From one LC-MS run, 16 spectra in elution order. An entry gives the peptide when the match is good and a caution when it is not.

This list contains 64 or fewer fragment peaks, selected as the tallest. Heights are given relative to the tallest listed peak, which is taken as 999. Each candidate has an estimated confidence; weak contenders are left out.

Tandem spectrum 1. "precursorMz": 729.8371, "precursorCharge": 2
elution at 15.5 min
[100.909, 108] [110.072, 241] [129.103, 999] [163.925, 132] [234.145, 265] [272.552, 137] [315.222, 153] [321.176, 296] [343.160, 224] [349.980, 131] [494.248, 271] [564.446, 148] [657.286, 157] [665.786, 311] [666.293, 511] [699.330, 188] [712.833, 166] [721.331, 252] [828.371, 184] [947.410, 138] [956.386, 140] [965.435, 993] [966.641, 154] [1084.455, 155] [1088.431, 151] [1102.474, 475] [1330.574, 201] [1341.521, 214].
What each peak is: 234.145 y2 +SK, 321.176 y3 +S, 699.330 y6 +E[Cation:Na]NI, 828.371 y7 +E, 965.435 y8 +H, 1330.574 y11 +NNH, 665.786 y11(2+), 494.248 b4, 129.103 y1-H2O, 947.410 y8-H2O, 721.331 p-NH3(2+), 110.072 imm. H
Plausible peptides: {"KNNHHEENISSK with a sodium ion in place of a proton (+21.982 Da); the site is not settled": "fairly high"}

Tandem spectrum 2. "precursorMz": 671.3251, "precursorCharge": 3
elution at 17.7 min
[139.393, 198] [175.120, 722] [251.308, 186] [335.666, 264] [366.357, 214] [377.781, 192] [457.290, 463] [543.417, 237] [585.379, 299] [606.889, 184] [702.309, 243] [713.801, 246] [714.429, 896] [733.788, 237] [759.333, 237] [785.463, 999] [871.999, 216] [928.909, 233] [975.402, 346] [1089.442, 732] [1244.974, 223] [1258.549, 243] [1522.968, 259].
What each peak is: 175.120 y1 +R, 457.290 y4 +PGK, 585.379 y5 +K, 714.429 y6 +E, 785.463 y7 +A, 702.309 b6, 759.333 b7 +G, 975.402 b9 +SE, 1089.442 b10 +N, 713.801 b13(2+) +HAE
Plausible peptides: {"TRGEEEGSENHAEKPGKR isolated at M+1": "high"}

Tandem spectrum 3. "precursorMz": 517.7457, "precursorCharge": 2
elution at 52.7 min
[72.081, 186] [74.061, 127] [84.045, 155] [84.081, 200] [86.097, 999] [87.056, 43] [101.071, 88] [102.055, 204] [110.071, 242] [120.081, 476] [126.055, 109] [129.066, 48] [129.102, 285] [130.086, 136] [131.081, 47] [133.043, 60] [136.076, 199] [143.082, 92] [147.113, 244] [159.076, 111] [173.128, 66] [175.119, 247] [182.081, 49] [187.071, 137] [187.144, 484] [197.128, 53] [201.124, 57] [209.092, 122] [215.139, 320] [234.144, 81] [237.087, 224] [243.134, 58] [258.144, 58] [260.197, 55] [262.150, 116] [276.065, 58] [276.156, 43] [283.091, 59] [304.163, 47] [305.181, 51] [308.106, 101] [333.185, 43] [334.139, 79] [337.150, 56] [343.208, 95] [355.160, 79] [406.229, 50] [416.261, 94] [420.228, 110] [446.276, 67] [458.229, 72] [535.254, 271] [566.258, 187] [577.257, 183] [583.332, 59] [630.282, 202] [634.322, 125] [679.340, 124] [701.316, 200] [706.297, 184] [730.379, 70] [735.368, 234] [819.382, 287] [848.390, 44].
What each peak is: 147.113 y1 +K, 260.197 y2 +L, 420.228 y3 +C[Carbamidomethyl], 535.254 y4 +D, 634.322 y5 +V, 735.368 y6 +T, 129.102 y1-H2O, 130.086 y1-NH3, 283.091 b2-NH3, 143.082 a1, 72.081 imm. V, 74.061 imm. T, 84.045 imm. E-H2O, 84.081 imm. K-NH3, 86.097 imm. L/I, 101.071 imm. Q, 102.055 imm. E, 133.043 imm. C(cam)
Plausible peptides: {"[Acetyl]-QETVDC[Carbamidomethyl]LK": "medium"}

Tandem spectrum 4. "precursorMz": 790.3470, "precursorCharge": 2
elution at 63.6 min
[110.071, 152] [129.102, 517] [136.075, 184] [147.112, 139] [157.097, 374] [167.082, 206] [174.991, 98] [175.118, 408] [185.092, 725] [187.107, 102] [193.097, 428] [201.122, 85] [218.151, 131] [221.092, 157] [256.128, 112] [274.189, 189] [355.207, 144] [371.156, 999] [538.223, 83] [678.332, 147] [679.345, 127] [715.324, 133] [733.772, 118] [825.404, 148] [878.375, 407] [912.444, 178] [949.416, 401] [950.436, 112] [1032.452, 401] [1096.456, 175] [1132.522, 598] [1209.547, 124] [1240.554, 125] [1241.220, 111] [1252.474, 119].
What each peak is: 147.112 y1 +K, 218.151 y2 +A, 355.207 y3 +H, 715.324 y6 +C[Carbamidomethyl]EA, 878.375 y7 +Y, 949.416 y8 +A, 1096.456 y9 +M[Oxidation], 1209.547 y10 +L, 185.092 b2 +[Acetyl]-AA, 256.128 b3 +A, 371.156 b4 +D, 129.102 y1-H2O, 201.122 y2-NH3, 1032.452 y9-CH4SO, 167.082 b2-H2O, 157.097 a2, 110.071 imm. H, 136.075 imm. Y
Plausible peptides: {"[Acetyl]-AAADLM[Oxidation]AYC[Carbamidomethyl]EAHAK": "medium"}

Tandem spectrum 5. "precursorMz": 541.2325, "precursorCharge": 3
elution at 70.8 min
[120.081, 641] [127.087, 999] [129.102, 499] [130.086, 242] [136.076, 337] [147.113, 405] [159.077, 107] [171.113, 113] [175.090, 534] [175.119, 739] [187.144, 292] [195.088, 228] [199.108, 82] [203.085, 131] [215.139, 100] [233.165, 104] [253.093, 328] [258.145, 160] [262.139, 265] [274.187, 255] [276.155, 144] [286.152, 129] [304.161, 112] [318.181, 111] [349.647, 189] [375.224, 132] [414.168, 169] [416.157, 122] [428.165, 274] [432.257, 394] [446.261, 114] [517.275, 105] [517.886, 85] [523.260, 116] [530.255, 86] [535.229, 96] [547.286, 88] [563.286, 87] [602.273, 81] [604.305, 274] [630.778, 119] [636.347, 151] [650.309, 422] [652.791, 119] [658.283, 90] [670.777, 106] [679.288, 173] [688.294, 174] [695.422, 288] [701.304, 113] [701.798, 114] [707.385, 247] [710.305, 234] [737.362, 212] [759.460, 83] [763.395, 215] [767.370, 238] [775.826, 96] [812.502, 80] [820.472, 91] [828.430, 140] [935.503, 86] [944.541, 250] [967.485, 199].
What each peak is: 175.119 y1 +R, 304.161 y2 +E, 432.257 y3 +K, 547.286 y4 +D, 604.305 y5 +G, 767.370 y6 +Y, 602.273 y10(2+), 652.791 y11(2+) +T, 710.305 y12(2+) +D, 775.826 y13(2+) +M, 203.085 b2 +AM, 286.152 y2-H2O, 530.255 y4-NH3, 701.304 y12-H2O(2+), 701.798 y12-NH3(2+), 175.090 a2, 535.229 p-H2O(3+), 136.076 imm. Y
Plausible peptides: {"AMDTLGVEYGDKER and a calcium ion in place of two protons (+37.947 Da), position not fixed by the fragments": "fairly high"}

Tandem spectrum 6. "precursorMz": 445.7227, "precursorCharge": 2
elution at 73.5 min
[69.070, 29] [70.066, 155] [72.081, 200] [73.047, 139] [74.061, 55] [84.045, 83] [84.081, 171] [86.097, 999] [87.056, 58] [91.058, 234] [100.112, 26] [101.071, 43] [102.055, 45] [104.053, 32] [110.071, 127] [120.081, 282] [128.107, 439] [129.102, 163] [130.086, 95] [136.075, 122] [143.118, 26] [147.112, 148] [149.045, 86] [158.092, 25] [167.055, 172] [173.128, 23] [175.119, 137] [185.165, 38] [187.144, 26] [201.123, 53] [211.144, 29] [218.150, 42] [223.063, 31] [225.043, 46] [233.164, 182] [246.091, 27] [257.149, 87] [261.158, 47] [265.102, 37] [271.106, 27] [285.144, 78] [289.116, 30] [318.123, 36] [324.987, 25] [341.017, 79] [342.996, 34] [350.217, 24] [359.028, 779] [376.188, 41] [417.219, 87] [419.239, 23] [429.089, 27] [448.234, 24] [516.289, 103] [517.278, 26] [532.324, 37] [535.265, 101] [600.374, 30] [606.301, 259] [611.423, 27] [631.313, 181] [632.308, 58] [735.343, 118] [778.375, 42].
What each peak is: 175.119 y1 +R, 448.234 y3 +LC[Carbamidomethyl], 535.265 y4 +S, 606.301 y5 +A, 735.343 y6 +E, 285.144 b2 +[Acetyl]-IE, 158.092 y1-NH3, 318.123 y2-NH3, 128.107 a1, 257.149 a2, 84.045 imm. E-H2O, 86.097 imm. L/I, 102.055 imm. E
Plausible peptides: {"[Acetyl]-IEASLC[Carbamidomethyl]R": "medium"}

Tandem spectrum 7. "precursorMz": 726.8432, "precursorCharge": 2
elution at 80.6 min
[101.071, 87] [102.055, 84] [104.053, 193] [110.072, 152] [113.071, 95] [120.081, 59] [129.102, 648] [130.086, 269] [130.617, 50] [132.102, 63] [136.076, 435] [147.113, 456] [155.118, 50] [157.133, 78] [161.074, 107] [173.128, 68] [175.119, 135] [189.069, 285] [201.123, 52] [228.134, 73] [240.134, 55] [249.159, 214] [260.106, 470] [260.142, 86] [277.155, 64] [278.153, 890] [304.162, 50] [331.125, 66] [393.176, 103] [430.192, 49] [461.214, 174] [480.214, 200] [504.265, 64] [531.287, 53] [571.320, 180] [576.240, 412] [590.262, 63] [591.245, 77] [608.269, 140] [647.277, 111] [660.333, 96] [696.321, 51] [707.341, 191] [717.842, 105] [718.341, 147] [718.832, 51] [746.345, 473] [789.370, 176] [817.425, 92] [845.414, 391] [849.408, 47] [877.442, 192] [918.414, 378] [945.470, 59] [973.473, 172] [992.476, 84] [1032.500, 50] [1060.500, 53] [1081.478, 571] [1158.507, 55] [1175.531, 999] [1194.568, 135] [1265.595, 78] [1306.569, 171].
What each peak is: 147.113 y1 +K, 278.153 y2 +M, 393.176 y3 +D, 480.214 y4 +S, 608.269 y5 +Q, 707.341 y6 +V, 877.442 y8 +AV, 992.476 y9 +D, 461.214 b3 +[Acetyl]-RFD, 576.240 b4 +D, 647.277 b5 +A, 746.345 b6 +V, 845.414 b7 +V, 973.473 b8 +Q, 1060.500 b9 +S, 1175.531 b10 +D, 1306.569 b11 +M, 129.102 y1-H2O, 130.086 y1-NH3, 260.142 y2-H2O, 590.262 y5-H2O, 591.245 y5-NH3, 1158.507 b10-NH3, 817.425 a7, 945.470 a8, 717.842 p-H2O(2+), 228.134 VQ internal, 331.125 QSD internal, 430.192 VQSD internal, 101.071 imm. Q, 104.053 imm. M, 120.081 imm. F, 718.341 p-H2O(2+) M+1
Plausible peptides: {"[Acetyl]-RFDDAVVQSDMK": "medium"}

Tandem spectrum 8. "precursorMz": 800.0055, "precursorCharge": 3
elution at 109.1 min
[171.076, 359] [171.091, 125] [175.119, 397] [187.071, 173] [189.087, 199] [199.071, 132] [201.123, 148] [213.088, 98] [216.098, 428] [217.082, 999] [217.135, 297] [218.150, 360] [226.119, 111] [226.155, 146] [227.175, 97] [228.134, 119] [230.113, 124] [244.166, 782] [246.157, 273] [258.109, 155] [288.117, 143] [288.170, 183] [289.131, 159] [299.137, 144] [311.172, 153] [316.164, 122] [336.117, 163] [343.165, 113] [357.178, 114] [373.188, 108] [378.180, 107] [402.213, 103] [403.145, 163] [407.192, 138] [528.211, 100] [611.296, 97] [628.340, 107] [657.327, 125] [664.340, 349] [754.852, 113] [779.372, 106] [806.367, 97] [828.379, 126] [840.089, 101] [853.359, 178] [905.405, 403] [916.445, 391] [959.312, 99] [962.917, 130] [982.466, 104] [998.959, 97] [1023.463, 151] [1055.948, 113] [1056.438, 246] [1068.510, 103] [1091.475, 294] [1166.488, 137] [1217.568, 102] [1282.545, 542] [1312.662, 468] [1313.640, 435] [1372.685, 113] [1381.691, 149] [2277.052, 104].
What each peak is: 175.119 y1 +R, 246.157 y2 +A, 664.340 y6, 779.372 y7 +D, 754.852 y13(2+), 905.405 y15(2+) +S[Formyl]W, 962.917 y16(2+) +D, 1055.948 y18(2+) +DA, 1091.475 y19(2+) +A, 217.082 b2 +TD, 288.117 b3 +A, 403.145 b4 +D, 199.071 b2-H2O, 189.087 a2, 258.109 ADA internal
Plausible peptides: {"TDADADS[Formyl]WSEIREDDAAFEAR": "fairly high"}

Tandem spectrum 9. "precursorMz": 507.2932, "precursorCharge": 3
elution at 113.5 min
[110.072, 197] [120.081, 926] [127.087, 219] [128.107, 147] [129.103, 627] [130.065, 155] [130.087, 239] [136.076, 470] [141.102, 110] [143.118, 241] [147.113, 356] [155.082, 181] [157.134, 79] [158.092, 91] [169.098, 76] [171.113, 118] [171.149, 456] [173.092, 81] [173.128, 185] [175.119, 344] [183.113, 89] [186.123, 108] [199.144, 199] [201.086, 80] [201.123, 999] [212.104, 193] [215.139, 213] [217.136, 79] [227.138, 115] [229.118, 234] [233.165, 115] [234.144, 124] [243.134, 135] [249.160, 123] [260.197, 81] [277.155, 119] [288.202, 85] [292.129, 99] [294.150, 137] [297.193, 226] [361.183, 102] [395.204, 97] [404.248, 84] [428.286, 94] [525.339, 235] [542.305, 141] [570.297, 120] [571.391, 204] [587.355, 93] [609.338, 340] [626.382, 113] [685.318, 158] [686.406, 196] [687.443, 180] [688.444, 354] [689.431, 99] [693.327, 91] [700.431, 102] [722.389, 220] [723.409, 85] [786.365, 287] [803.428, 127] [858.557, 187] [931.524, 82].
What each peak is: 147.113 y1 +K, 260.197 y2 +I, 428.286 y4 +PA, 525.339 y5 +P, 803.428 y7 +DY, 931.524 y8 +K, 199.144 b2 +VV, 129.103 y1-H2O, 130.087 y1-NH3, 171.149 a2, 120.081 imm. F, 136.076 imm. Y
Plausible peptides: {"VVEIFKDYPPAIK isolated at M+1": "fairly high"}

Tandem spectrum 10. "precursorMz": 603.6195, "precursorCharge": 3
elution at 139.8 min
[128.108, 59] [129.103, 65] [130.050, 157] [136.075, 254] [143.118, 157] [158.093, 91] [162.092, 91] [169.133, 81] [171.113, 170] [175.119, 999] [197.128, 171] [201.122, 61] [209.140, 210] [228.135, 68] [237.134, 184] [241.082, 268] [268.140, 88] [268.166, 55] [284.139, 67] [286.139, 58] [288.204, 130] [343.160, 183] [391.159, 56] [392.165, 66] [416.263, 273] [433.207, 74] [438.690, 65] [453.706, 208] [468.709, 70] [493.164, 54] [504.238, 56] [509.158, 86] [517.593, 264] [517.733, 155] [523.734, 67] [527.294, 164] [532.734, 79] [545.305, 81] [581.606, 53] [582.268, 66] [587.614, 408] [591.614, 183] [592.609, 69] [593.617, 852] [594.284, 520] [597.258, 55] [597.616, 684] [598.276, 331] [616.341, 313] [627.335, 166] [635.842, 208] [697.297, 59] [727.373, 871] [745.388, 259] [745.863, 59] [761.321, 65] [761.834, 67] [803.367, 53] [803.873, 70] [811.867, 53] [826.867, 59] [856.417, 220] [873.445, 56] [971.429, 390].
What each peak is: 175.119 y1 +R, 288.204 y2 +L, 416.263 y3 +Q, 545.305 y4 +E, 616.341 y5 +A, 745.388 y6 +E, 873.445 y7 +Q, 635.842 y10(2+) +QLR, 468.709 b7(2+), 532.734 b8(2+) +Q, 597.258 b9(2+) +E, 697.297 b11(2+) +AE, 761.321 b12(2+) +Q, 158.093 y1-NH3, 527.294 y4-H2O, 727.373 y6-H2O, 856.417 y7-NH3, 627.335 y10-NH3(2+), 523.734 b8-H2O(2+), 597.616 p-H2O(3+)
Plausible peptides: {"S[Phospho]ELEQLRQEAEQLR": "fairly high"}

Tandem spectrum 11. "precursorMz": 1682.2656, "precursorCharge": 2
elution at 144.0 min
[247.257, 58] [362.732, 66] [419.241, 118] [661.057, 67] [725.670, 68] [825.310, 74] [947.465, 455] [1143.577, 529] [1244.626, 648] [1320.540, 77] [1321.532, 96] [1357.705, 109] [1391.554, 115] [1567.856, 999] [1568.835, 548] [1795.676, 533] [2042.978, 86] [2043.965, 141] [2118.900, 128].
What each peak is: 419.241 y3 +PFR, 947.465 y8, 1143.577 y10 +PV, 1244.626 y11 +T, 1357.705 y12 +I, 1567.856 y14 +PL, 2042.978 y18, 1320.540 b12, 1391.554 b13 +A, 1795.676 b16 +C[Carbamidomethyl]ED, 2118.900 b19 +PLI, 2043.965 y18 M+1
Plausible peptides: {"AAADLMTYC[Carbamidomethyl]DAHAC[Carbamidomethyl]EDPLITPVPTSENPFR isolated at M+1": "fairly high"}

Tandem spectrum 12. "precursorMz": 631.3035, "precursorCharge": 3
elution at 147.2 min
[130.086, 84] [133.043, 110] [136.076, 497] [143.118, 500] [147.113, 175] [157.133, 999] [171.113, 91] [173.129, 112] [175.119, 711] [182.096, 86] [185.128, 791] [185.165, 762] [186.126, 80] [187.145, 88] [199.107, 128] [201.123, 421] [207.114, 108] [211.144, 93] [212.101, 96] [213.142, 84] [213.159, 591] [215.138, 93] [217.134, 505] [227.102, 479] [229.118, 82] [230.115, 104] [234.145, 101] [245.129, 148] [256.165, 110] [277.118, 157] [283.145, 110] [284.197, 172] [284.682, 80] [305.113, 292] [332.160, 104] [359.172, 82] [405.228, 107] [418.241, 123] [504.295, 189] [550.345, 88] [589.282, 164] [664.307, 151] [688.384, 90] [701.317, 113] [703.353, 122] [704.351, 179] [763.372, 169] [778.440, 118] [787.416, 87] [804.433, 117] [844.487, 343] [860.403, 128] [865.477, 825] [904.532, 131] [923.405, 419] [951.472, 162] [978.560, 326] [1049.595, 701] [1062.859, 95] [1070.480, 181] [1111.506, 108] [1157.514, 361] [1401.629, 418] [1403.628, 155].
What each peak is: 175.119 y1 +R, 418.241 y3 +KD, 664.307 y5 +MD, 763.372 y6 +V, 923.405 y7 +C[Carbamidomethyl], 1070.480 y8 +F, 1157.514 y9 +S, 1401.629 y11 +PF, 701.317 y11(2+), 185.128 b2 +IA, 256.165 b3 +A, 157.133 a2, 212.101 AAS-H2O internal, 230.115 AAS internal, 332.160 SFP internal, 133.043 imm. C(cam)
Plausible peptides: {"IAASFPFSFC[Carbamidomethyl]VMDKDR isolated at M+1": "high"}

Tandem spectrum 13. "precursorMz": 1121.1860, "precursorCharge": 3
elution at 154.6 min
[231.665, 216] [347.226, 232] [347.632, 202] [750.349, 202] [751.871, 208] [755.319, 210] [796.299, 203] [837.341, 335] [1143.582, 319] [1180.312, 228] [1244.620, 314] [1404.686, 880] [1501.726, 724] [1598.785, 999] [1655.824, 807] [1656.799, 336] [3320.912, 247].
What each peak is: 1404.686 y13, 1501.726 y14 +P, 1598.785 y15 +P, 1655.824 y16 +G, 837.341 b7
Plausible peptides: {"LDVDAYC[Carbamidomethyl]PGDVEQELGPPPSVDEAANTLMTR isolated at M+2": "low"}

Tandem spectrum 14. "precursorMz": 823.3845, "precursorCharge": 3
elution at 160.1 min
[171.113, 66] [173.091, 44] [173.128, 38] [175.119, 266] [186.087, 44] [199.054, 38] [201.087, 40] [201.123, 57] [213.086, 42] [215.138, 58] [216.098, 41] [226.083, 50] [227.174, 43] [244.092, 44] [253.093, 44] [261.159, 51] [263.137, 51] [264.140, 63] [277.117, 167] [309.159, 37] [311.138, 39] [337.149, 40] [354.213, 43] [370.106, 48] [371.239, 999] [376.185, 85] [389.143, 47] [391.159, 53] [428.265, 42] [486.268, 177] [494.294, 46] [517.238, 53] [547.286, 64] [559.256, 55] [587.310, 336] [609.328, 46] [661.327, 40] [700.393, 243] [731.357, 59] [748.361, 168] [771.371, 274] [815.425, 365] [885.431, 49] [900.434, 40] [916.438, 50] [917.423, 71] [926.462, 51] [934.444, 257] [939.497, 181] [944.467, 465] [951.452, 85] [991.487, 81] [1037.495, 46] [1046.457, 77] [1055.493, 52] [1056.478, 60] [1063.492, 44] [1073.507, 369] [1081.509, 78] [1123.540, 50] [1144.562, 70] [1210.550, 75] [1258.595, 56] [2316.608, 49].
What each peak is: 175.119 y1 +R, 371.239 y3 +PV, 486.268 y4 +D, 587.310 y5 +T, 700.393 y6 +L, 815.425 y7 +D, 944.467 y8 +E, 1073.507 y9 +E, 1258.595 y11 +NA, 171.113 b1 +[Acetyl]-K, 547.286 b5, 661.327 b6 +N, 748.361 b7 +S, 934.444 b8 +W, 1081.509 b9 +F, 1210.550 b10 +E, 354.213 y3-NH3, 926.462 y8-H2O, 1055.493 y9-H2O, 1056.478 y9-NH3, 916.438 b8-H2O, 917.423 b8-NH3, 1063.492 b9-H2O, 173.091 AE-CO internal, 186.087 NA internal, 201.087 AE internal, 213.086 DP internal, 215.138 LT internal, 216.098 EN-CO internal, 226.083 EN-H2O internal, 244.092 EN internal, 277.117 FE internal, 391.159 FEN internal
Plausible peptides: {"[Acetyl]-KASAFNSWFENAEEDLTDPVR": "fairly high"}

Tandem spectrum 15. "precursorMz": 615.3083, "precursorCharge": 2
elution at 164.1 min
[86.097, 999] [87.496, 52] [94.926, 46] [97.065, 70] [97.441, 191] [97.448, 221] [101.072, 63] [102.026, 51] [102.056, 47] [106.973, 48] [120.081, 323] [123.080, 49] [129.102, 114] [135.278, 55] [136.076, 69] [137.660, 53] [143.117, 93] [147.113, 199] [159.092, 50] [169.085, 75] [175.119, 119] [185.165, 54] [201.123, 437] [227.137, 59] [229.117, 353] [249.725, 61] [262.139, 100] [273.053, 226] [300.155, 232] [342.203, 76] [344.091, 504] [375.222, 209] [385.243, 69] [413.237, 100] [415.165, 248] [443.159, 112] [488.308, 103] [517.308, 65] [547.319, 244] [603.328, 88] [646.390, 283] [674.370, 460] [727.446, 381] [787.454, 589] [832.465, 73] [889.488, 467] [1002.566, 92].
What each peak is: 147.113 y1 +K, 262.139 y2 +D, 375.222 y3 +L, 488.308 y4 +I, 603.328 y5 +D, 674.370 y6 +A, 787.454 y7 +I, 273.053 b2 +C[Pyro-carbamidomethyl]E, 344.091 b3 +A, 443.159 b4 +V, 129.102 y1-H2O, 415.165 a4, 201.123 DI-CO internal, 229.117 DI internal, 300.155 EAV internal, 342.203 DIL internal, 413.237 EAVI internal, 86.097 imm. L/I, 102.056 imm. E
Plausible peptides: {"C[Pyro-carbamidomethyl]EAVIADILDK": "medium"}

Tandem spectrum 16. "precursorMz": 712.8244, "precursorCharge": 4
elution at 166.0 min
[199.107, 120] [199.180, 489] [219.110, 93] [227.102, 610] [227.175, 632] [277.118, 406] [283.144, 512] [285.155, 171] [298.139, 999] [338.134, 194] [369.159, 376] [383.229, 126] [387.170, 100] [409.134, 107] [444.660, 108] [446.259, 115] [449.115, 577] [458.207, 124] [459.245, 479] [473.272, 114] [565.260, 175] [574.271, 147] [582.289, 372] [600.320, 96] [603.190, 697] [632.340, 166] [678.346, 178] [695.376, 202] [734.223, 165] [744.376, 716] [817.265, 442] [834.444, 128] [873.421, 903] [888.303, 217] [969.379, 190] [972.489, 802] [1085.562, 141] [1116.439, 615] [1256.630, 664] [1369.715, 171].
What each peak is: 459.245 y3 +FHR, 574.271 y4 +D, 744.376 y6 +GL, 873.421 y7 +E, 972.489 y8 +V, 1085.562 y9 +L, 600.320 y10(2+) +N, 1256.630 y11 +G, 1369.715 y12 +L, 449.115 b3 +[Delta:H(2)C(2)]-M[Oxidation]C[Carbamidomethyl]D, 603.190 b5 +PG, 734.223 b6 +M, 817.265 b7-H2O, 888.303 b8-H2O, 199.107 EP-CO internal, 219.110 AF internal, 227.102 EP internal, 277.118 FE internal, 285.155 LGN internal, 298.139 PEA internal, 387.170 PGMT internal, 458.207 PGMTA internal, 582.289 PEALGN internal
Plausible peptides: {"[Delta:H(2)C(2)]-M[Oxidation]C[Carbamidomethyl]DPGMTAFEPEALGNLVEGLDFHR": "fairly high"}

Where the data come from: The biological material was derived from Mus musculus. Recorded for this sample: material: whole brain lysate immunoprecipitate; treatment: anti-Gαo IP, GDP; dose: 100 µM nucleotide; extract: gel plug in-gel tryptic digest. The digest was prepared with trypsin. Run on Q Exactive Plus, fragmented with HCD.